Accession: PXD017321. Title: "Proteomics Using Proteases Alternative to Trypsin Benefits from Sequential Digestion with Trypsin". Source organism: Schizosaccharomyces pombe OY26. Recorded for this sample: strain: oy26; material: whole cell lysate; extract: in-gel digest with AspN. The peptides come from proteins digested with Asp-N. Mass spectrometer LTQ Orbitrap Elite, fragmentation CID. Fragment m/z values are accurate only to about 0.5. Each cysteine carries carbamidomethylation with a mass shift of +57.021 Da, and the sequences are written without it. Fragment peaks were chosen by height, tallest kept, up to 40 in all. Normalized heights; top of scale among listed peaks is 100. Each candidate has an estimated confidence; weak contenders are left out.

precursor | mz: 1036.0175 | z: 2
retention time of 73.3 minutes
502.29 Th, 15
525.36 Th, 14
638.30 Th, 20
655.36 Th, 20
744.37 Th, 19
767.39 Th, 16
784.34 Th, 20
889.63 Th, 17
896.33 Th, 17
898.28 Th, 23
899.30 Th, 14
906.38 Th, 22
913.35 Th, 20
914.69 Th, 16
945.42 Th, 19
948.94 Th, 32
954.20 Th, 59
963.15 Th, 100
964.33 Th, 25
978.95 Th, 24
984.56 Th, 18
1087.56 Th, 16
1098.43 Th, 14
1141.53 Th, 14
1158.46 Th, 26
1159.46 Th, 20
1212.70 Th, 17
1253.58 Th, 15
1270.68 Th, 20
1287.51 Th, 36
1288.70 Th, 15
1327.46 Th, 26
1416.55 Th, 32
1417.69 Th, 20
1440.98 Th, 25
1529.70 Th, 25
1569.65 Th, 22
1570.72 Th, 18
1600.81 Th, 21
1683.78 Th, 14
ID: DKVQALEEANNDLENKIQ, probability 99%
Molecular formula: C86H143N25O34 | Monoisotopic mass: 2070.0229 Da | Precursor error: -1.2 ppm | Share of listed intensity explained: 70% | Backbone bonds with an ion: 14 of 17 | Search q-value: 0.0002 | Protein's organism: Homo sapiens | Observed mass: 2070.020 Da
Fragment annotation: 502.29 (y4), 638.30 (b6-NH3), 655.36 (b6), 744.37 (y6), 767.39 (b7-NH3), 784.34 (b7), 896.33 (b8-NH3), 906.38 (b16++), 913.35 (b8), 914.69 (y16++), 963.15 (b17++), 978.95 (y17++), 984.56 (b9), 1087.56 (y9), 1098.43 (b10), 1141.53 (y10-NH3), 1158.46 (y10), 1159.46 (y10 iso1), 1287.51 (y11), 1288.70 (y11 iso1), 1327.46 (b12), 1416.55 (y12), 1417.69 (y12 iso1), 1529.70 (y13), 1569.65 (b14), 1570.72 (b14 iso1), 1600.81 (y14), 1683.78 (b15)